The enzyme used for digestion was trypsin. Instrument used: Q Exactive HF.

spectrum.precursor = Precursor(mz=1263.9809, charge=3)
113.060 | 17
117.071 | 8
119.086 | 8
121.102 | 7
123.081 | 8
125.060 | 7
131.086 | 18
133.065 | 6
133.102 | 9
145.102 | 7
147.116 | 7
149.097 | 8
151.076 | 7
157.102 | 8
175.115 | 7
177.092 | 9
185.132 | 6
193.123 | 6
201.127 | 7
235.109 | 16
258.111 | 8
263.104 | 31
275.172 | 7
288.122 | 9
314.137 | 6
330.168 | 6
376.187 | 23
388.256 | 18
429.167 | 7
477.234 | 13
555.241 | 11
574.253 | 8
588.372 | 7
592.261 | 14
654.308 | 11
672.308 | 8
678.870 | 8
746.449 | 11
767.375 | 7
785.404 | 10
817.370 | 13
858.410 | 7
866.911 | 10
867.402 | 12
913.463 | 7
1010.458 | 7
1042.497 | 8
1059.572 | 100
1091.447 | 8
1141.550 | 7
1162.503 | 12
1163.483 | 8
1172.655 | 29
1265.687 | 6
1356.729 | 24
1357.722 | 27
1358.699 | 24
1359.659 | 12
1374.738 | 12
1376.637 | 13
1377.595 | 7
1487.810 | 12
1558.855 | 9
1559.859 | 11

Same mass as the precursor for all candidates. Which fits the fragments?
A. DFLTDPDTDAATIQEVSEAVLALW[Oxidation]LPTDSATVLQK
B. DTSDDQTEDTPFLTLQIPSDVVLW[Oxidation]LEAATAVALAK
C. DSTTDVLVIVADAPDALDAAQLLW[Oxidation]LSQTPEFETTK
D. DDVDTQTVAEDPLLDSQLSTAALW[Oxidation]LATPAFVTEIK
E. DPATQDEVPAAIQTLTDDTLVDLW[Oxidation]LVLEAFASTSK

The peptide is DFLTDPDTDAATIQEVSEAVLALW[Oxidation]LPTDSATVLQK (A).

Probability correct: 0.90
Marked peaks:
ion	m/z
y1	147.12
a2	235.11
int. QE	258.11
b2	263.10
y2	275.17
int. TDA	288.12
int. TDP	314.14
int. LTD	330.17
b3	376.19
y3	388.26
b4	477.23
b5-H2O	574.25
y5	588.37
b5	592.26
y12-H2O(2+)	678.87
y7	746.45
y10	1059.57
b10	1091.45
b11	1162.50
y11	1172.66
y12-H2O	1356.73
y12-NH3	1357.72
y12	1374.74
b13	1376.64
y13	1487.81
y14	1558.86
y14 13C	1559.86